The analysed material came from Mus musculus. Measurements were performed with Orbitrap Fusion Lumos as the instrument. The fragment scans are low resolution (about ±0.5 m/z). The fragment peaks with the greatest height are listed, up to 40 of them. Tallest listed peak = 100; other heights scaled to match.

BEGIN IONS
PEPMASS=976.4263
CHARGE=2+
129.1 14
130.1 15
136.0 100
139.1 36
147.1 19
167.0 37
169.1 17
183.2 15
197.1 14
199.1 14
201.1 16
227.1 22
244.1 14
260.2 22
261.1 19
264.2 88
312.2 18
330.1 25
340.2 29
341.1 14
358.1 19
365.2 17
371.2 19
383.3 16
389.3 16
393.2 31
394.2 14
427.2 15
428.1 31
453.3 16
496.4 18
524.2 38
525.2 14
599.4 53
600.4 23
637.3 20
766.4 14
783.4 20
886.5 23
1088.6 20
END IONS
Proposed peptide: S[Phospho]PPEMLESDCPSPLELK
Confidence: 0.98
Modified residues: phosphorylation on S1 | Chemical formula: C80H131N18O32PS2 | Calculated mass: 1950.8356 Da | Error: +1.3 ppm | Share of listed intensity explained: 49% | Protein match: Dual specificity calcium/calmodulin-dependent 3',5'-cyclic nucleotide phosphodiesterase 1B (Pde1b, Q01065) | Residues: 7-23 | Species: Mus musculus | Residues whose order the peaks leave open: S1-E7, S8-D9, P11-S12, P13-L14
Peak assignments:
147.1: y_1 +K
260.2: y_2 +L
389.3: y_3 +E
599.4: y_5 +PL
783.4: y_7 +PS
886.5: y_8 +C
1088.6: y_10 +SD
129.1: y_1-H2O
130.1: y_1-NH3
371.2: y_3-H2O
167.0: b_2-H3PO4
264.2: b_3-H3PO4
393.2: b_4-H3PO4
524.2: b_5-H3PO4
637.3: b_6-H3PO4
766.4: b_7-H3PO4
525.2: b_5-H3PO4 13C
600.4: y_5 13C